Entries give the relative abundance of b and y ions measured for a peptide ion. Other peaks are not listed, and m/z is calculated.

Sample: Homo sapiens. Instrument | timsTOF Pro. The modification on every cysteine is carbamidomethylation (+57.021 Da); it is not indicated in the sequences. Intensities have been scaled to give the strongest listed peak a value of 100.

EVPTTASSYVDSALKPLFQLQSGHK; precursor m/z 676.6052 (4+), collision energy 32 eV
1189.621   100 y22 2+
528.266   98 b5
936.431   90 b9
777.444   90 y14 2+
335.188   81 y6 2+
834.957   80 y15 2+
556.284   79 y5
1282.727   77 y11
797.426   73 y7
669.368   69 y6
641.867   66 y11 2+
773.368   44 b8
1088.573   41 y20 2+
1154.632   7 y10

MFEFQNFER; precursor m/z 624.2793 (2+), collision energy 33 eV
693.331   100 y5
840.400   72 y6
565.273   66 y4
408.159   42 b3
451.230   37 y3
969.442   37 y7
304.162   33 y2
797.329   28 b6
1116.511   26 y8
279.116   14 b2
555.227   14 b4
683.286   14 b5

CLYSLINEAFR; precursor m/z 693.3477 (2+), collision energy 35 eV
1112.573   100 y9
636.310   87 y5
949.510   81 y8
750.385   57 b6
749.394   50 y6
1225.658   46 y10
862.478   41 y7
522.267   39 y4
637.301   36 b5
524.217   33 b4
437.185   13 b3
274.122   10 b2
393.224   6 y3

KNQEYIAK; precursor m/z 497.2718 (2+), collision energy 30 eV
663.310   100 b5
623.340   93 y5
865.441   85 y7
776.394   72 b6
847.431   53 b7
751.398   35 y6
494.297   27 y4